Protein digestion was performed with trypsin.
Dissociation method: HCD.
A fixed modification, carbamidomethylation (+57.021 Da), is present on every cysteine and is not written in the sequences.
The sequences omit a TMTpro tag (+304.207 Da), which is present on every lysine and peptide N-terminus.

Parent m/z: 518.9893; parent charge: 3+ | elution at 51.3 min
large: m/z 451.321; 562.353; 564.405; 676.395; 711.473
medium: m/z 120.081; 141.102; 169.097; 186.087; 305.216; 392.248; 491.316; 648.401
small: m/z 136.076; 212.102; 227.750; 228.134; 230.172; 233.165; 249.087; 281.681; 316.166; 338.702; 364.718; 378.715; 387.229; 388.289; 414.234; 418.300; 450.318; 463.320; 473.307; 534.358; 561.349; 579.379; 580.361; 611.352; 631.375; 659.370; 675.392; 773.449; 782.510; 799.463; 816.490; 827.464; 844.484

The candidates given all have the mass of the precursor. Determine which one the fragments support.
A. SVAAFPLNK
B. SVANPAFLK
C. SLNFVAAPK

B, that is, SVANPAFLK.

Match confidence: 99%
Ion assignments: 120.081 -> immonium F | 141.102 -> PA-28 internal | 169.097 -> PA internal | 186.087 -> AN internal | 212.102 -> NP internal | 305.216 -> tag ion | 316.166 -> PAF internal | 392.248 -> b(1) | 451.321 -> y(1) | 463.320 -> a(2) | 473.307 -> b(2)-18 | 491.316 -> b(2) | 534.358 -> a(3) | 562.353 -> b(3) | 564.405 -> y(2) | 648.401 -> a(4) | 659.370 -> b(4)-17 | 676.395 -> b(4) | 711.473 -> y(3) | 773.449 -> b(5) | 782.510 -> y(4) | 816.490 -> a(6) | 827.464 -> b(6)-17 | 844.484 -> b(6)